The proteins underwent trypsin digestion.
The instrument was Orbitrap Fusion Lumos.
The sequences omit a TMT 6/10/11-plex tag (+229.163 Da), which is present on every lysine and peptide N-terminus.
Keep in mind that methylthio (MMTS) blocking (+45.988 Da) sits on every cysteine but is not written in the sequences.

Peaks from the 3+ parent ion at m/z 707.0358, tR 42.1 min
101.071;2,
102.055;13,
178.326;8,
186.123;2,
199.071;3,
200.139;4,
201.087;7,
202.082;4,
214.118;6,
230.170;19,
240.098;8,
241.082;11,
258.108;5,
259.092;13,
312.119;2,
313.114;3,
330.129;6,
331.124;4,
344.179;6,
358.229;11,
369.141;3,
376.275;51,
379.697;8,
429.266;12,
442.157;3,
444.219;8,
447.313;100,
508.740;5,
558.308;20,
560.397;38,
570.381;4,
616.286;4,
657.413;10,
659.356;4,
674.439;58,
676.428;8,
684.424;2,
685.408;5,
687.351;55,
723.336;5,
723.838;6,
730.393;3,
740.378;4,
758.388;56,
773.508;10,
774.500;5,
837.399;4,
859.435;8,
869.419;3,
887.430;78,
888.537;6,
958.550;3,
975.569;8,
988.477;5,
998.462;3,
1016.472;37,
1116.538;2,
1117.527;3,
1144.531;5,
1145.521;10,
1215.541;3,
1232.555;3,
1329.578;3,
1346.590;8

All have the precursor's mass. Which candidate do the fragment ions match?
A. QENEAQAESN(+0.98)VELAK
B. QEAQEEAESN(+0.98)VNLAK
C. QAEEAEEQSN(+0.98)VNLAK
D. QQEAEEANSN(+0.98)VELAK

Choice C, QAEEAEEQSN(+0.98)VNLAK. Matched b and y ions by option: 4 for A, 11 for B, 16 for C and 4 for D.

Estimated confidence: 99%
Fragment matches:
376.275: y1
447.313: y2
560.397: y3
674.439: y4
773.508: y5
888.537: y6
975.569: y7
358.229: b1
429.266: b2
558.308: b3
687.351: b4
758.388: b5
887.430: b6
1016.472: b7
1144.531: b8
1346.590: b10
657.413: y4-NH3
837.399: y13-NH3++
740.378: b5-H2O
869.419: b6-H2O
998.462: b7-H2O
659.356: a4
730.393: a5
859.435: a6
988.477: a7
1116.538: a8
186.123: int(VN-CO)
201.087: int(AE)
214.118: int(VN)
240.098: int(EQ-H2O)
241.082: int(EE-H2O)
258.108: int(EQ)
259.092: int(EE)
312.119: int(AEE-H2O)
313.114: int(QSN(+0.98)-H2O)
330.129: int(AEE)
331.124: int(QSN(+0.98))
101.071: Imm-Q
102.055: Imm-E
230.170: intact tag